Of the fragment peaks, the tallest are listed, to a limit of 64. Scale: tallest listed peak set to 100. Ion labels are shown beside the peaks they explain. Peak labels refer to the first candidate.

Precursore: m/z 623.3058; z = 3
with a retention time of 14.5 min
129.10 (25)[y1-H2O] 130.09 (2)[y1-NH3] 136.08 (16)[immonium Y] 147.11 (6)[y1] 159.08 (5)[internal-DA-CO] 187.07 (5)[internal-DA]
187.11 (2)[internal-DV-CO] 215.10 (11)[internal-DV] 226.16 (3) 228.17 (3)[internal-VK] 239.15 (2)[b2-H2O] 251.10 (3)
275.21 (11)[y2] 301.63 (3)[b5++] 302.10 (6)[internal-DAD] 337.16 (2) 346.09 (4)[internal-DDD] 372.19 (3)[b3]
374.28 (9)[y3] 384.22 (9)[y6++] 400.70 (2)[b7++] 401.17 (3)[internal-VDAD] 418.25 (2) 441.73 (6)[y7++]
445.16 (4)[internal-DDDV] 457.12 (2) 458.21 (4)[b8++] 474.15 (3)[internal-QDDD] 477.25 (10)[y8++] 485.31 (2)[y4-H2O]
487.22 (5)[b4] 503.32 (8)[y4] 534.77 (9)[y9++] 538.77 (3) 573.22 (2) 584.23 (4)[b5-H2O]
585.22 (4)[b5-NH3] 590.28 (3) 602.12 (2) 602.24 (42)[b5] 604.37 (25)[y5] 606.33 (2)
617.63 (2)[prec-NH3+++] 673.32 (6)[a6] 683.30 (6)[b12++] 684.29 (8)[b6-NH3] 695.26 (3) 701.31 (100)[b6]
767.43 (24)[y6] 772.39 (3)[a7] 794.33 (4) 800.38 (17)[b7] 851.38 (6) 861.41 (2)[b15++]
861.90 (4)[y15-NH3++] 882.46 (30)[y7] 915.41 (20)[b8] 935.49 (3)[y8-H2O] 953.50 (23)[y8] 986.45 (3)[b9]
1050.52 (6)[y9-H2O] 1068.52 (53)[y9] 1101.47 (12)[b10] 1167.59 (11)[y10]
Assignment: KQDDDVVDADYTEVKK
Match confidence: confident
Molecular formula: C79H126N20O32
Calculated monoisotopic mass: 1866.8847 Da
Precursor mass error: +5.8 ppm
Matched intensity: 94%
Taxon: Nitratidesulfovibrio vulgaris
Residues the ladder does not order: K1-D3

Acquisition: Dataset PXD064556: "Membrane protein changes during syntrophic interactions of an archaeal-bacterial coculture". Species listed for the study: Nitratidesulfovibrio vulgaris str. Hildenborough and Methanococcus maripaludis S2. Sample details: material: whole cells; medium: CCMA medium, anaerobic, 37 °C; time: stationary phase. Cleaved with trypsin. Fragmentation: HCD; instrument: Orbitrap Exploris 480.